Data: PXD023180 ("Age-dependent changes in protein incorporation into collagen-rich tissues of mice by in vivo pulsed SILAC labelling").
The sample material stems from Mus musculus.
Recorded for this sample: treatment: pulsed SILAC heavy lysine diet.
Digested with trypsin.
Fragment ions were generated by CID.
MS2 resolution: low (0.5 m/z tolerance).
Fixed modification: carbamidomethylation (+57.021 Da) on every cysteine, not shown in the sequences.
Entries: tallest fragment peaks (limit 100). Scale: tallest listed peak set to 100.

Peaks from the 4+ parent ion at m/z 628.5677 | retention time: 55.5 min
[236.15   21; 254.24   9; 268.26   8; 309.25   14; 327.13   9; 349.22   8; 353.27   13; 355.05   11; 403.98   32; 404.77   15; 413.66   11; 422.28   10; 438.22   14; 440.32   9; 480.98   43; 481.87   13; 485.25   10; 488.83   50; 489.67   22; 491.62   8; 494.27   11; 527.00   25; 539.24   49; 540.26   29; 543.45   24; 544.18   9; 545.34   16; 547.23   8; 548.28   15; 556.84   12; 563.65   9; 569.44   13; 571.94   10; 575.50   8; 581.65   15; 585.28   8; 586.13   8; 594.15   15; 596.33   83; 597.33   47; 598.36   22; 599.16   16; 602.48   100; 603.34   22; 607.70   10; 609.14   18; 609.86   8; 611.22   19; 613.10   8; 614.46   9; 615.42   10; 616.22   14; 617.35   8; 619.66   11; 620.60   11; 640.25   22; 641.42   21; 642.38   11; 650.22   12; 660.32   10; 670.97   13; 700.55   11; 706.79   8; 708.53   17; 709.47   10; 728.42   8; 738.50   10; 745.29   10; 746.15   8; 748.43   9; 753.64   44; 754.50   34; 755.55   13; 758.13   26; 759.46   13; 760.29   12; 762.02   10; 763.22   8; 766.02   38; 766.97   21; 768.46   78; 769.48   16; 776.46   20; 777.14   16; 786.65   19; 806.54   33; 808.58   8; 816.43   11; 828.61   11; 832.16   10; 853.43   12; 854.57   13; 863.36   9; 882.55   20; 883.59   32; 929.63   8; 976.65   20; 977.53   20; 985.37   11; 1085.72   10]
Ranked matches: {"GPVGPHGPPGKDGTSGHP[Oxidation]GPIGPP[Oxidation]GPR": "55%", "GPVGPHGPPGKDGTSGHP[Oxidation]GPIGPPGP[Oxidation]R": "5%", "GPVGPHGPP[Oxidation]GKDGTSGHPGPIGPP[Oxidation]GPR": "5%"}
The peaks do not settle the modification site.
Assigned peaks (first sequence):
ion	m/z
y5	539.24
y6	596.33
y8	806.54
y8(2+)	403.98
y9	863.36
y10	976.65
y10(2+)	488.83
y15(2+)	708.53
y16(2+)	766.02
y24(3+)	753.64
b6	545.34
b7	602.48
b17(2+)	768.46
b3-H2O	236.15
b3 or y2-H2O	254.24
b10 or b19(2+)	853.43
b7 M+1	603.34